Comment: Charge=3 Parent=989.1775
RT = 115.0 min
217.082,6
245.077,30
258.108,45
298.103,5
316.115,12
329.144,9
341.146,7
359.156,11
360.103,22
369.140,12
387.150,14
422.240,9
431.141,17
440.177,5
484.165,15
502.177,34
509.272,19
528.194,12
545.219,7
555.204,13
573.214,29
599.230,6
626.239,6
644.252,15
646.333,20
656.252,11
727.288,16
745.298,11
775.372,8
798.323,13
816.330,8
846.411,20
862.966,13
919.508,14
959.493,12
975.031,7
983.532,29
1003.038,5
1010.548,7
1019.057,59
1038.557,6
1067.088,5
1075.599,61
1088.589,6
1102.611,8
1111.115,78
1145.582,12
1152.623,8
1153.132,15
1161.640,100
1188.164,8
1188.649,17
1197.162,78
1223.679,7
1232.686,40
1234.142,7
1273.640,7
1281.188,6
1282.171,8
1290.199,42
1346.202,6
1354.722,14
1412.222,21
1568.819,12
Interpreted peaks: {"422.240": "y3 +FQK", "509.272": "y4 +S", "646.333": "y5 +H", "775.372": "y6 +E", "846.411": "y7 +A", "959.493": "y8 +I", "1145.582": "y9 +W", "1273.640": "y10 +Q", "1568.819": "y13 +PVV", "862.966": "y14(2+) +R", "919.508": "y15(2+) +L", "983.532": "y16(2+) +Q", "1019.057": "y17(2+) +A", "1075.599": "y18(2+) +L", "1111.115": "y19(2+) +A", "1161.640": "y20(2+) +T", "1197.162": "y21(2+) +A", "1232.686": "y22(2+) +A", "1290.199": "y23(2+) +D", "1354.722": "y24(2+) +E", "1412.222": "y25(2+) +D", "258.108": "b3 +AAD", "387.150": "b4 +E", "502.177": "b5 +D", "573.214": "b6 +A", "644.252": "b7 +A", "745.298": "b8 +T", "816.330": "b9 +A", "975.031": "y16-NH3(2+)", "1010.548": "y17-NH3(2+)", "1067.088": "y18-NH3(2+)", "1102.611": "y19-NH3(2+)", "1152.623": "y20-H2O(2+)", "1153.132": "y20-NH3(2+)", "1188.164": "y21-H2O(2+)", "1188.649": "y21-NH3(2+)", "1223.679": "y22-H2O(2+)", "1281.188": "y23-H2O(2+)", "369.140": "b4-H2O", "484.165": "b5-H2O", "555.204": "b6-H2O", "626.239": "b7-H2O", "727.288": "b8-H2O", "798.323": "b9-H2O", "359.156": "a4", "545.219": "a6", "217.082": "internal DE-CO", "245.077": "internal DE", "298.103": "internal ADE-H2O", "316.115": "internal ADE", "360.103": "internal DED", "431.141": "internal ADED"}
Peptide: AADEDAATALAQLRPVVQWIAEHSFQK, probability 0.99
Modifications: none | Chemical formula: C132H205N37O41 | Calculated mass: 2964.5094 Da | Error: +0.4 ppm | Matched intensity: 93% | Bond coverage: 21 of 26 | Source protein: Type I secretion outer membrane protein, TolC family (Pden_2727, A1B5L7) | Residues: 54-80 | Taxon: Paracoccus denitrificans | Precursor neutral mass: 2964.511 Da

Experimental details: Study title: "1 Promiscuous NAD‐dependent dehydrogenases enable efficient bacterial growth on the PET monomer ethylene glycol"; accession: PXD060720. Species of origin: Paracoccus denitrificans SD1. Experimental condition: material: cells. Proteins were digested with trypsin. The spectra come from Orbitrap Exploris 480, and fragmentation was by HCD.